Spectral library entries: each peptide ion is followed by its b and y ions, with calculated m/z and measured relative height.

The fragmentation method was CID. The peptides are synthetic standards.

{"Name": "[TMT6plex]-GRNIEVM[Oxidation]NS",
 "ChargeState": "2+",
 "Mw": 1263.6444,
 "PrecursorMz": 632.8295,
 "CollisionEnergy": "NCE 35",
 "mz": [400.2348, 449.7690, 557.3357, 580.3082, 898.5308],
 "intensity": [67, 33, 33, 100, 33],
 "assignment": ["b5 2+", "b6 2+", "b3", "b8 2+", "b6"]}

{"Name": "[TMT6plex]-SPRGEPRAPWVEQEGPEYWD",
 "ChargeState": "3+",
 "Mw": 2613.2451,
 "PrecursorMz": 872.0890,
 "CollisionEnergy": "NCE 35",
 "mz": [317.2022, 320.1241, 378.7137, 483.1874, 505.2906, 540.8092, 589.3356, 612.2300, 682.3752, 709.2828, 731.9095, 756.4202, 766.3043, 796.4308, 853.4730, 860.4600, 895.3469, 924.9813, 929.9234, 953.4921, 994.4447, 1002.0184, 1009.5740, 1022.9554, 1023.4054, 1066.5398, 1148.0714, 1149.5323, 1177.6639, 1241.1111, 1858.8395],
 "intensity": [1, 3, 18, 2, 5, 2, 1, 1, 5, 5, 6, 51, 79, 43, 6, 8, 1, 57, 1, 25, 1, 4, 1, 2, 4, 100, 87, 19, 1, 1, 5],
 "assignment": ["b1", "y2", "b5 2+", "y3", "b7 2+", "b8 2+", "b9 2+", "y4", "b10 2+", "y5", "b11 2+", "b5", "y6", "b12 2+", "b6", "b13 2+", "y7", "b14 2+", "y15 2+", "b15 2+", "y16 2+", "b16 2+", "b7", "y17 2+", "y8", "b17 2+", "b18 2+", "y19 2+", "b9", "b19 2+", "y15"]}

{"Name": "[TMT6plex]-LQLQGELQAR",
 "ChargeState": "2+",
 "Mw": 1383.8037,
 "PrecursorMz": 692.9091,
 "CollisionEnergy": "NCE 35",
 "mz": [246.1561, 343.2543, 374.2146, 471.3128, 487.2987, 584.3969, 616.3413, 673.3628, 712.4555, 769.4769, 801.4213, 898.5195, 914.5054, 1011.6036, 1042.5640, 1139.6622, 1210.6993],
 "intensity": [3, 41, 4, 65, 72, 38, 5, 39, 47, 16, 36, 100, 52, 31, 66, 26, 19],
 "assignment": ["y2", "b1", "y3", "b2", "y4", "b3", "y5", "y6", "b4", "b5", "y7", "b6", "y8", "b7", "y9", "b8", "b9"]}

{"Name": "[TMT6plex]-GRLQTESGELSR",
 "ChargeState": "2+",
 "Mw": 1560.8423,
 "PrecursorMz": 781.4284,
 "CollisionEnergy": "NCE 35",
 "mz": [262.1510, 287.1917, 375.2350, 443.2928, 457.7665, 501.2825, 504.2776, 529.7932, 556.3768, 561.2991, 594.3145, 638.3362, 648.3311, 650.8566, 684.4354, 694.3726, 785.4831, 878.4214, 914.5257, 1001.5577, 1006.4800, 1058.5792, 1119.5641, 1187.6218, 1300.7058, 1387.7379],
 "intensity": [2, 2, 43, 19, 10, 5, 2, 7, 5, 10, 69, 5, 100, 24, 10, 48, 5, 12, 67, 2, 12, 7, 38, 60, 10, 29],
 "assignment": ["y2", "b1", "y3", "b2", "b6 2+", "b7 2+", "y4", "b8 2+", "b3", "y5", "b9 2+", "y11 2+", "y6", "b10 2+", "b4", "b11 2+", "b5", "y8", "b6", "b7", "y9", "b8", "y10", "b9", "b10", "b11"]}

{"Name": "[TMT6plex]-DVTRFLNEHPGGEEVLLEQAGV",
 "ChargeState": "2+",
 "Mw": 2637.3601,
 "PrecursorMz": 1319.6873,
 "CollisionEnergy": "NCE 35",
 "mz": [616.3301, 701.4144, 729.4141, 748.3964, 776.9071, 828.4825, 841.4284, 848.4828, 895.9496, 905.9497, 955.4839, 957.5251, 961.5668, 969.4838, 1012.0259, 1047.5343, 1068.5680, 1075.6097, 1086.5677, 1098.0582, 1133.0892, 1143.5892, 1147.5924, 1197.1185, 1204.6523, 1232.6371, 1261.1478, 1297.6635, 1341.7113, 1434.7223, 1438.7640, 1495.7855, 1552.8070, 1563.7649, 1677.8079, 1681.8496, 1790.8920, 1810.8921, 1909.9606, 1937.9603],
 "intensity": [3, 9, 2, 3, 3, 7, 14, 5, 5, 28, 67, 2, 17, 9, 76, 9, 53, 38, 9, 2, 91, 10, 36, 100, 78, 88, 93, 72, 98, 12, 3, 5, 3, 7, 7, 14, 9, 7, 7, 3],
 "assignment": ["y6", "b4", "y7", "b11 2+", "b12 2+", "y8", "b13 2+", "b5", "y17 2+", "b14 2+", "b15 2+", "y9", "b6", "y18 2+", "b16 2+", "y19 2+", "b17 2+", "b7", "y10", "y20 2+", "b18 2+", "y11", "y21 2+", "b19 2+", "b8", "b20 2+", "b21 2+", "y13", "b9", "y14", "b10", "b11", "b12", "y15", "y16", "b13", "y17", "b14", "b15", "y18"]}

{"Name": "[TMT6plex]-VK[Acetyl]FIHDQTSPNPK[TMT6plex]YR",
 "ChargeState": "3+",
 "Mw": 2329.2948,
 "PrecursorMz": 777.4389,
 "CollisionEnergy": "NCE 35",
 "mz": [329.2386, 338.1823, 396.7501, 448.7814, 499.3441, 502.2979, 506.2949, 545.8140, 570.3242, 596.3378, 620.8480, 646.4125, 660.3671, 664.3640, 695.4402, 712.8904, 717.8806, 759.4966, 786.4100, 792.4929, 818.4382, 842.9520, 896.5555, 906.5359, 916.4863, 997.0672, 1001.5390, 1003.5886, 1011.5825, 1078.5989, 1090.6206, 1139.6411, 1191.6683, 1240.6887, 1319.7269, 1327.7208, 1434.7539, 1538.8164, 1571.8127],
 "intensity": [6, 2, 5, 7, 18, 10, 15, 6, 17, 5, 6, 38, 100, 6, 4, 12, 8, 40, 10, 9, 1, 15, 12, 3, 18, 13, 36, 31, 62, 22, 17, 9, 10, 2, 7, 2, 6, 2, 3],
 "assignment": ["b1", "y2", "y4 2+", "b5 2+", "b2", "y6 2+", "b6 2+", "y7 2+", "b7 2+", "y8 2+", "b8 2+", "b3", "y9 2+", "b9 2+", "y3", "b10 2+", "y10 2+", "b4", "y11 2+", "y4", "b12 2+", "y12 2+", "b5", "y5", "y13 2+", "b13 2+", "y14 2+", "y6", "b6", "b14 2+", "y7", "b7", "y8", "b8", "y9", "b9", "y10", "b11", "y11"]}

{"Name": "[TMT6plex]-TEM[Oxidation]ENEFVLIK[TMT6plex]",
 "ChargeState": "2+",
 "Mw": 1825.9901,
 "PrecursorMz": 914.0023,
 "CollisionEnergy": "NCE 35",
 "mz": [331.2179, 376.2757, 489.3598, 546.3367, 602.4438, 610.8580, 684.3757, 701.5123, 748.8970, 848.5807, 850.3814, 977.6233, 979.4240, 1126.4924, 1225.5608, 1338.6449, 1451.7290],
 "intensity": [15, 51, 22, 3, 16, 1, 12, 2, 100, 25, 19, 1, 8, 2, 3, 10, 11],
 "assignment": ["b1", "y1", "y2", "y7 2+", "y3", "y8 2+", "y9 2+", "y4", "y10 2+", "y5", "b5", "y6", "b6", "b7", "b8", "b9", "b10"]}

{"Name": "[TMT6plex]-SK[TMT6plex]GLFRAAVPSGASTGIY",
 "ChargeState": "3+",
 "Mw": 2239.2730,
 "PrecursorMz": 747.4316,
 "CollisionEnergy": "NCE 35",
 "mz": [295.1652, 609.8898, 645.4083, 694.9426, 786.9849, 815.4957, 851.0142, 852.4098, 894.5303, 945.0541, 951.4782, 973.5648, 1030.1068],
 "intensity": [1, 2, 6, 30, 3, 2, 17, 10, 16, 7, 3, 100, 18],
 "assignment": ["y2", "b7 2+", "b8 2+", "b9 2+", "b11 2+", "b12 2+", "b13 2+", "y9", "b14 2+", "b15 2+", "y10", "b16 2+", "b17 2+"]}

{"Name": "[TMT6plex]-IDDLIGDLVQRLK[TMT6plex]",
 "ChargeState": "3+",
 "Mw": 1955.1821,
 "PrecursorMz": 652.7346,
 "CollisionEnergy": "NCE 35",
 "mz": [343.2543, 376.2757, 387.2634, 436.7976, 458.2812, 489.3598, 493.3396, 550.8531, 573.3082, 579.3638, 635.9059, 645.4609, 686.3922, 692.4479, 734.4221, 749.9614, 773.5195, 790.9641, 799.4763, 807.4749, 856.4977, 872.5879, 971.5247, 1084.6088, 1157.7203, 1183.6771],
 "intensity": [4, 22, 2, 3, 21, 16, 73, 3, 51, 6, 13, 2, 7, 100, 10, 39, 2, 7, 6, 14, 4, 5, 33, 3, 2, 2],
 "assignment": ["b1", "y1", "y4 2+", "y5 2+", "b2", "y2", "y6 2+", "y7 2+", "b3", "y8 2+", "y9 2+", "y3", "b4", "y10 2+", "b11 2+", "y11 2+", "y4", "b12 2+", "b5", "y12 2+", "b6", "y5", "b7", "b8", "y8", "b9"]}

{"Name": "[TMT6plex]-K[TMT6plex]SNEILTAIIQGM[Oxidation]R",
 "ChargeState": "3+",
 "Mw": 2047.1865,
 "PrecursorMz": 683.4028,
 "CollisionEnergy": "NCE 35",
 "mz": [459.2765, 515.8185, 572.3605, 620.3185, 622.8843, 658.4030, 714.9449, 835.5163, 905.4873],
 "intensity": [67, 67, 100, 17, 50, 50, 67, 17, 33],
 "assignment": ["b4 2+", "b5 2+", "b6 2+", "y5", "b7 2+", "b8 2+", "b9 2+", "b11 2+", "y8"]}

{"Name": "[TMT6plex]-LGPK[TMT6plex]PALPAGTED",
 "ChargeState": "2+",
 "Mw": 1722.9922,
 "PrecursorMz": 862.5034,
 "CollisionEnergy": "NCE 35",
 "mz": [343.2543, 400.2757, 421.1565, 511.8418, 568.3838, 589.2464, 616.9102, 652.4288, 680.9395, 691.3799, 702.3304, 731.4633, 773.3676, 795.9846, 854.5864, 870.4203, 951.6392, 1022.6763, 1135.7604, 1303.8502, 1324.7310, 1360.8717, 1381.7524],
 "intensity": [8, 5, 2, 37, 58, 54, 5, 28, 20, 2, 9, 32, 2, 72, 8, 8, 1, 26, 100, 2, 5, 1, 14],
 "assignment": ["b1", "b2", "y4", "b6 2+", "b7 2+", "y6", "b8 2+", "b9 2+", "b10 2+", "y12 2+", "y7", "b11 2+", "y8", "b12 2+", "b4", "y9", "b5", "b6", "b7", "b9", "y11", "b10", "y12"]}